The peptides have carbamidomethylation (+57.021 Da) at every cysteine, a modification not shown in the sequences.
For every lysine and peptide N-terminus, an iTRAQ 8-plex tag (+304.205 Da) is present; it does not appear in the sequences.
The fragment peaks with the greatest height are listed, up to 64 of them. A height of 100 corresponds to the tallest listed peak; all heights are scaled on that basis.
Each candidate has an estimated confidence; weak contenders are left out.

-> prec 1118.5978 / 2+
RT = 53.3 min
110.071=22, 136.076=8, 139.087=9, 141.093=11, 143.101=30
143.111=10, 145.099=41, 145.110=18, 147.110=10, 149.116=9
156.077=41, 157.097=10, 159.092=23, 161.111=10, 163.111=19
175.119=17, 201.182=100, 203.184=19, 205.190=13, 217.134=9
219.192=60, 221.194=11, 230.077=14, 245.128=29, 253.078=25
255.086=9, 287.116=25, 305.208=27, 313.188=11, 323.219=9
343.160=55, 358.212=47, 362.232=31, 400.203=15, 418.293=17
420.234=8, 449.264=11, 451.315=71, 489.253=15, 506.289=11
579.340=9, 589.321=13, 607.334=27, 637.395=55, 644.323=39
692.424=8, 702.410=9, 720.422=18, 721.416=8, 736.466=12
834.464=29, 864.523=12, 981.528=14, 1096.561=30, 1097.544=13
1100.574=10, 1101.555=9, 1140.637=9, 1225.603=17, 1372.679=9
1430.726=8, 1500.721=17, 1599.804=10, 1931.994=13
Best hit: GSGTINFDEFGAVWK, 99%
PTMs: only the fixed ones; Calculated mass: 2235.1785 Da; Mass error: +1.1 ppm; Bonds covered: 13 of 14; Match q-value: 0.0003
Explained peaks: immonium W at 159.092; b1 at 362.232; b2 at 449.264; y1 at 451.315; b3 at 506.289; a4 at 579.340; b4-H2O at 589.321; b4 at 607.334; y2 at 637.395; a5 at 692.424; b5-H2O at 702.410; b5 at 720.422; y3 at 736.466; b6 at 834.464; y5 at 864.523; b7 at 981.528; b8 at 1096.561; y7 at 1140.637; b9 at 1225.603; b10 at 1372.679; b12 at 1500.721; b13 at 1599.804

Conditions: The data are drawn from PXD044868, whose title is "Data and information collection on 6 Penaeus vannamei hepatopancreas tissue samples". Sample source (organism): Penaeus vannamei. Shrimp (Penaeus vannamei) were injected with dsRNA against interferon regulatory factor (PvIRF) or control EGFP dsRNA, then infected with white spot syndrome virus 12 h later. Hepatopancreas was collected 12 h after infection, pooled into three subgroups per group, and profiled by iTRAQ quantitative proteomics. Sample details: material: hepatopancreas; treatment: white spot syndrome virus infection; time: 12 h post infection. Peptides were generated by digestion with trypsin. Mass spectrometer used: Q Exactive HF.